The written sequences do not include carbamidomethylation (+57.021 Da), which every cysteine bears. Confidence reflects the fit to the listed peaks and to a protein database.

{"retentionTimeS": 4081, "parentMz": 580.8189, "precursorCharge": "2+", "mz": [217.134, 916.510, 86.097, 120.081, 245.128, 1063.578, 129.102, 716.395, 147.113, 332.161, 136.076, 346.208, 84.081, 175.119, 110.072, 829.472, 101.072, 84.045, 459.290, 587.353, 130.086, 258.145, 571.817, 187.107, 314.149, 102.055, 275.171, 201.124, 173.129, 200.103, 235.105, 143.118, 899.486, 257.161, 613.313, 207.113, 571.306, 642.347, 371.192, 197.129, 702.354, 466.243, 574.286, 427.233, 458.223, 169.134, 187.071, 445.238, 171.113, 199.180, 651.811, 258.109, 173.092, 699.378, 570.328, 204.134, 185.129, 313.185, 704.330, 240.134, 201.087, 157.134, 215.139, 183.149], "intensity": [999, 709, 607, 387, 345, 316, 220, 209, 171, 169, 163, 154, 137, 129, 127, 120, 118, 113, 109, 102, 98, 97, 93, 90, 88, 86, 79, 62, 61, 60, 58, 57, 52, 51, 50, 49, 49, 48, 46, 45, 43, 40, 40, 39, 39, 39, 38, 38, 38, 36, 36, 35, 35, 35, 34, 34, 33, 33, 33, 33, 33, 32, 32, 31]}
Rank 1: PFSIEQLAQK (0.99)
Elemental formula: C53H85N13O16; Calculated mass: 1159.6237 Da; Precursor mass error: -0.4 ppm; Intensity explained: 81%; Cleavages seen: 9 of 9; Measured neutral mass: 1159.623 Da
Peaks accounted for: imm E-H2O 84.045, imm K-NH3 84.081, imm L/I 86.097, imm Q 101.072, imm E 102.055, imm F 120.081, y1-H2O 129.102, y1-NH3 130.086, y1 147.113, LA-CO internal 157.134, SI-CO internal 173.129, LA internal 185.129, AQ internal 200.103, SI internal 201.124, a2 217.134, b2 245.128, y2-H2O 257.161, EQ internal 258.109, y2-NH3 258.145, y2 275.171, QLA internal 313.185, b3-H2O 314.149, b3 332.161, y3 346.208, IEQ internal 371.192, b4-H2O 427.233, SIEQ internal 458.223, y4 459.290, y5-NH3 570.328, precursor-H2O++ 571.817, b5 574.286, y5 587.353, y6 716.395, y7 829.472, y8-NH3 899.486, y8 916.510, y9 1063.578

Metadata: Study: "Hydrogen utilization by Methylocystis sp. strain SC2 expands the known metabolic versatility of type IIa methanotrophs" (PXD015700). The specimen is from Methylocystis hydrogenophila. Sample details: strain: SC2; material: cells. Proteolysis was carried out with trypsin. Mass spectrometer used: Q Exactive.